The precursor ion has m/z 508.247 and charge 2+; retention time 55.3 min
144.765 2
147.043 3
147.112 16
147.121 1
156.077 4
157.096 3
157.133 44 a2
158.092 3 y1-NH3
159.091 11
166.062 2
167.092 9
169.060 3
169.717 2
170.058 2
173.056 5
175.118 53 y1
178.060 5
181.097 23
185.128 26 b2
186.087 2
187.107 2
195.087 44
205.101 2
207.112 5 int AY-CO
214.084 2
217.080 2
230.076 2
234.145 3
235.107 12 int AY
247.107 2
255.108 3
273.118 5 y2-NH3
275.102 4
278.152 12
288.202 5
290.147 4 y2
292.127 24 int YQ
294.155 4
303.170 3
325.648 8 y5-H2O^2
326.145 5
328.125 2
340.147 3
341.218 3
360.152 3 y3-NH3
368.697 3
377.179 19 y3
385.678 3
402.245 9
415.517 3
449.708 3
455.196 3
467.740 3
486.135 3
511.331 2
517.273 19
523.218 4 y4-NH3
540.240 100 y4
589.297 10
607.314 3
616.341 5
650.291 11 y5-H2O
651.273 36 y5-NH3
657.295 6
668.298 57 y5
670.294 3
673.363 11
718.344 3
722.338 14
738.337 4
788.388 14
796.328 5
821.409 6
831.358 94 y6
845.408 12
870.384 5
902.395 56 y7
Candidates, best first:
1. LAYQYSDR [high]
Modified residues: none
Molecular formula: C45H66N12O15
Theoretical neutral mass: 1014.4771 Da
Intensity explained: 62%

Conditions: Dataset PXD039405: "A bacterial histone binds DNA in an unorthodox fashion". Sample conditions: organism: Bdellovibrio bacteriovorus; material: cells; extract: whole cell extract; method: Q Exactive, HCD, 120 min gradient. Enzyme: trypsin. Fragmentation: HCD.